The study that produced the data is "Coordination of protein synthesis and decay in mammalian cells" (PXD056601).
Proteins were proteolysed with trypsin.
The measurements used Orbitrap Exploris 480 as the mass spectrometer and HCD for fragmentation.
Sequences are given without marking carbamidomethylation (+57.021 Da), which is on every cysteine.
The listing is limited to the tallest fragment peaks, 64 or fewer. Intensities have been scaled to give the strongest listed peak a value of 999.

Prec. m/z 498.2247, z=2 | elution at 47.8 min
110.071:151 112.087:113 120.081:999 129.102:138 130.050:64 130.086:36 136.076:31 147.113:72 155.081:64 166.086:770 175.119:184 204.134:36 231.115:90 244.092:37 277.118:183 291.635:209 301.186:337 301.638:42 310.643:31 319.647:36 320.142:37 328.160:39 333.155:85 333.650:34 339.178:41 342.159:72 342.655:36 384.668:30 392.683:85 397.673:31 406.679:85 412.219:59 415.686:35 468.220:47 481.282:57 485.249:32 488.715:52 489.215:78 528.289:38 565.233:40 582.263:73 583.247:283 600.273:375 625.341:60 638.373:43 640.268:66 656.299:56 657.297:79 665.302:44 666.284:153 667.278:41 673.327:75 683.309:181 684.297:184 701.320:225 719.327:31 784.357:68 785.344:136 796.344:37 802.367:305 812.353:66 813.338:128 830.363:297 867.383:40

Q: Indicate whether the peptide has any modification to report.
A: No modification to report.

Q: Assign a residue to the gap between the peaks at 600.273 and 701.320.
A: Gap of 101.047 observed, consistent with residue mass 101.048 for threonine (T).

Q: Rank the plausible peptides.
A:
* QAREDTEF	99%

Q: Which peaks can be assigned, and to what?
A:
imm(R-NH3): 112.09
imm(F): 120.08
y1: 166.09
y2-H2O: 277.12
b5-H2O²⁺: 291.64
b3-NH3: 339.18
b6-H2O²⁺: 342.16
b7-H2O²⁺: 406.68
b7²⁺: 415.69
b4-NH3: 468.22
b4: 485.25
precursor-H2O²⁺: 489.22
b5-H2O: 582.26
b5-NH3: 583.25
b5: 600.27
a6: 673.33
b6-H2O: 683.31
b6-NH3: 684.30
b6: 701.32
y6: 796.34
a7: 802.37
b7-H2O: 812.35
b7-NH3: 813.34
b7: 830.36
y7: 867.38

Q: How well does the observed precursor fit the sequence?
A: The calculated m/z comes out at 498.2251, for an error of -0.7 ppm.

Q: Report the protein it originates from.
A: Calcyclin-binding protein (Cacybp, Q9CXW3), residues 222 to 229.

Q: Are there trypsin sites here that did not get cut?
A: Cleavage was missed after R3, for a total of 1.

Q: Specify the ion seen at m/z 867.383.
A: What appears at m/z 867.383 is y7, namely the last 7 residues (AREDTEF), charge 1+.